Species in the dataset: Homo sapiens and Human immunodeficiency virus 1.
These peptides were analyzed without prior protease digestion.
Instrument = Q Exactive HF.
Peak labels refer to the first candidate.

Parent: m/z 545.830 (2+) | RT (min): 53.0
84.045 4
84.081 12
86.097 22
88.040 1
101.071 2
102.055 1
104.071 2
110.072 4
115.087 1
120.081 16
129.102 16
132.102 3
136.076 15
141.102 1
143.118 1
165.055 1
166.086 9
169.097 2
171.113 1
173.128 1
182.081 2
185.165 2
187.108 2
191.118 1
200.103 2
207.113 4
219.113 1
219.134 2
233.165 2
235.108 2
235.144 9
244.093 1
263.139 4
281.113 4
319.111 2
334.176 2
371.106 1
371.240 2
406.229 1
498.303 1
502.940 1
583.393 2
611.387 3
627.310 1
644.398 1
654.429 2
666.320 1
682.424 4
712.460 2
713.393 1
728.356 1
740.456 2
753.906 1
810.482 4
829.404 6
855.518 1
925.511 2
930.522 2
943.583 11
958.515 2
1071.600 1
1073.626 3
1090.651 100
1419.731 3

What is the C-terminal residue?
F (phenylalanine).

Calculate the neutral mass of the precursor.
The value is 1089.645 Da, the product of (m/z − 1.00728) and 2.

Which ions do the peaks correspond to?
166.086 = y1 +F, 334.176 = y3 +PA, 943.583 = y8, 219.113 = b2 +FA, 644.398 = b5 +IRR, 855.518 = y7-NH3, 740.456 = b6-NH3, 191.118 = a2, 1090.651 = parent, 86.097 = imm L/I, 120.081 = imm F

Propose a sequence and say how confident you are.
FAIRRLPAF [firm, 99%]
Apparently also in the isolation window: LVREIAQDF, charge 2, m/z 545.80; its peaks: 281.113 = y2, 498.303 = b4, 611.387 = b5, 682.424 = b6, 810.482 = b7, 925.511 = b8